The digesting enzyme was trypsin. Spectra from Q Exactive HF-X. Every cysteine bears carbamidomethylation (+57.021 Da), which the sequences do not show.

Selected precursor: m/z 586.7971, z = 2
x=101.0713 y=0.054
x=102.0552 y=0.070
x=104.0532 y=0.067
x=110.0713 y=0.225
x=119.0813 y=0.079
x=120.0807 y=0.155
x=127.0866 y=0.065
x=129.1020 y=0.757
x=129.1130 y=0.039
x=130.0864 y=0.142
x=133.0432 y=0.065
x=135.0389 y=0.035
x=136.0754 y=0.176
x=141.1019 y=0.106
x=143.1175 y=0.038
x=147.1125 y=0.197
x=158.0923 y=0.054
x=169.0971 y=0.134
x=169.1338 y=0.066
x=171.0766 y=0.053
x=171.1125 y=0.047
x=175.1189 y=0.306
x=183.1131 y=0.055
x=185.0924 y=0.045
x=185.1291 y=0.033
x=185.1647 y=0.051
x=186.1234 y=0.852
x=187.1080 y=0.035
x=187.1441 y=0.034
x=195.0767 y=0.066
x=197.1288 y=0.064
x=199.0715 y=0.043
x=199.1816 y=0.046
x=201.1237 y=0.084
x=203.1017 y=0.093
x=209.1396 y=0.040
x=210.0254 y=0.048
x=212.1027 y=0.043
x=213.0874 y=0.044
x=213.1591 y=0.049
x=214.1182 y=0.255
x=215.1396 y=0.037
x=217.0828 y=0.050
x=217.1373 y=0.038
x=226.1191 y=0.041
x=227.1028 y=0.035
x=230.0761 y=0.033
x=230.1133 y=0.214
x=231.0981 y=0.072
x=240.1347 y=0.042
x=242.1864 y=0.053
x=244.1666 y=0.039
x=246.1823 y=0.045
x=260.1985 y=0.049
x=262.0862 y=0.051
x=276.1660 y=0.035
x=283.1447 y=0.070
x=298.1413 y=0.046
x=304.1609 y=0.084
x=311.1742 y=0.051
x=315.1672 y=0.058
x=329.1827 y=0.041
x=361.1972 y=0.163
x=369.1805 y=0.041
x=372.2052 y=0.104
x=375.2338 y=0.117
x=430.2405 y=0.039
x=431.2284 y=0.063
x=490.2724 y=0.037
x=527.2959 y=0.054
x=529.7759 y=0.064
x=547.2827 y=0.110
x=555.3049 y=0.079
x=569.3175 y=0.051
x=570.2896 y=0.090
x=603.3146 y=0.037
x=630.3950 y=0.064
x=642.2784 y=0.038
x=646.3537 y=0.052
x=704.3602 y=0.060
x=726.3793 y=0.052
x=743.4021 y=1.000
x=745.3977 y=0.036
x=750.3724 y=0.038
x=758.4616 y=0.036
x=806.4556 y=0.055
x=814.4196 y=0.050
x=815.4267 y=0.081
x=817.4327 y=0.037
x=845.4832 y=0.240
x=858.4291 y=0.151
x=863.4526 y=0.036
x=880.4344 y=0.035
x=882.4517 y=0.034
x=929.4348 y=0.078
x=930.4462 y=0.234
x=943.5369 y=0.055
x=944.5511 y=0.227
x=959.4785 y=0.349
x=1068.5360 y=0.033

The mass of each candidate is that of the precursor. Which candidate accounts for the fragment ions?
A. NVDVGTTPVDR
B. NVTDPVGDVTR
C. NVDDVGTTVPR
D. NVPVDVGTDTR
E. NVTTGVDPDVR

B (NVTDPVGDVTR). Number of matched b and y ions: 5 for A, 12 for B, 4 for C, 6 for D and 6 for E.

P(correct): 99%
Peaks accounted for: 175.1189: y1; 276.1660: y2; 375.2338: y3; 547.2827: y5; 646.3537: y6; 743.4021: y7; 372.2052: y7²⁺; 858.4291: y8; 959.4785: y9; 529.7759: y10²⁺; 214.1182: b2; 315.1672: b3; 158.0923: y1-NH3; 726.3793: y7-NH3; 298.1413: b3-NH3; 186.1234: a2; 129.1130: Imm-R